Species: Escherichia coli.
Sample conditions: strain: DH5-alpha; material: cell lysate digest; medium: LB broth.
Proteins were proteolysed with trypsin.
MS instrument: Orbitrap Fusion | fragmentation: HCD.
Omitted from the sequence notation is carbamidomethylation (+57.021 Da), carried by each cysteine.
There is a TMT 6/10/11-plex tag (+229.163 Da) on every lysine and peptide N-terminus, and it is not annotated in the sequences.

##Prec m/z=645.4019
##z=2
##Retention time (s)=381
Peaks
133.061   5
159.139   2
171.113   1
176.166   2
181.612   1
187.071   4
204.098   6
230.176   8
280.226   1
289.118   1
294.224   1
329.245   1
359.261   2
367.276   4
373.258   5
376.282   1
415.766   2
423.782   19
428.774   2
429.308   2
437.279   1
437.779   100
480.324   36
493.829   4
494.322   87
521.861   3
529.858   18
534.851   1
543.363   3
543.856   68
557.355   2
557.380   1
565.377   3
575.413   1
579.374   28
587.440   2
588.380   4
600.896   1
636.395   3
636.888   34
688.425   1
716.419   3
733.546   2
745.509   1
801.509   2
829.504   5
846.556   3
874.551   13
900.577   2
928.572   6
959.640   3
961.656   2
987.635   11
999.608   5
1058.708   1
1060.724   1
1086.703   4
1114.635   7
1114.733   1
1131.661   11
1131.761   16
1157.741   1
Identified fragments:
133.061	y1 +N
204.098	y2 +A
587.440	b1 +K
745.509	b3 +GT
874.551	b4 +E
437.779	b4++
987.635	b5 +I
494.322	b5++
1086.703	b6 +V
543.856	b6++
1157.741	b7 +A
579.374	b7++
187.071	y2-NH3
428.774	b4-H2O++
534.851	b6-H2O++
846.556	a4
959.640	a5
1058.708	a6
636.395	precursor-H2O++
636.888	precursor-NH3++
Possible identities: {"KGTEIVAN": "95%"}
Formula: C51[13C]8H102N12[15N]2O17; Theoretical neutral mass: 1288.7756 Da; Precursor mass error: +10.5 ppm; Intensity explained: 66%; Protein match: Phosphoglycerate kinase (pgk, Q8XD03); Position in protein: 320-327; Species: Escherichia coli; Observed mass: 1288.789 Da; Peptide ends: one end was not made by the enzyme; Residues the ladder does not order: G2-T3